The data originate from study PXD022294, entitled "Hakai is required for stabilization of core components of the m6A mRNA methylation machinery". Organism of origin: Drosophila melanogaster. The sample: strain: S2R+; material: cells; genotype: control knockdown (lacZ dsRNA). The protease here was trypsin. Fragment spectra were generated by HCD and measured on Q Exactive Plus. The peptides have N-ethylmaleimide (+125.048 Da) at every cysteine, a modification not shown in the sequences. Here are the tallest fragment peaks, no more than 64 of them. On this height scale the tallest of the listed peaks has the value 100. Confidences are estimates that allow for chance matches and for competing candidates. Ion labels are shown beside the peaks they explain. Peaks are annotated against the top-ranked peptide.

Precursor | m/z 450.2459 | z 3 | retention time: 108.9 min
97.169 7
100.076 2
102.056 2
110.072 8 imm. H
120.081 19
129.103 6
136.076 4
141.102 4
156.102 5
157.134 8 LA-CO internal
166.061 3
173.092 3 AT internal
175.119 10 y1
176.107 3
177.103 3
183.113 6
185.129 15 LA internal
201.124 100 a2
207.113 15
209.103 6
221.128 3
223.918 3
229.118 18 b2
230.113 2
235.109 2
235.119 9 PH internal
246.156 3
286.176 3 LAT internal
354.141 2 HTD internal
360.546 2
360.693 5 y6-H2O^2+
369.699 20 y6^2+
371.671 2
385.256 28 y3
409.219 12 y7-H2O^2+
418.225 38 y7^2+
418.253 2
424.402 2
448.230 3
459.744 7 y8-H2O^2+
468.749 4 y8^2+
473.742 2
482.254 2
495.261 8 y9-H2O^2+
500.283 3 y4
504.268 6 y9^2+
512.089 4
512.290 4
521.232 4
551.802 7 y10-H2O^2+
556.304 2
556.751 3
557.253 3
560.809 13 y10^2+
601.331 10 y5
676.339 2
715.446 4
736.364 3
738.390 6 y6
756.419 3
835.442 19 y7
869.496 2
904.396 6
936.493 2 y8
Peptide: DILATPHTDPLR (0.99)
Mods: none
Molecular formula: C59H97N17O19
Mass error: +0.9 ppm
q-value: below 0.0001
From protein: Ubiquitin-protein ligase E3C (Dmel\CG3356, Q9W196)
Position in protein: 264-275
Stretches of unproven order: D1-I2, P10-L11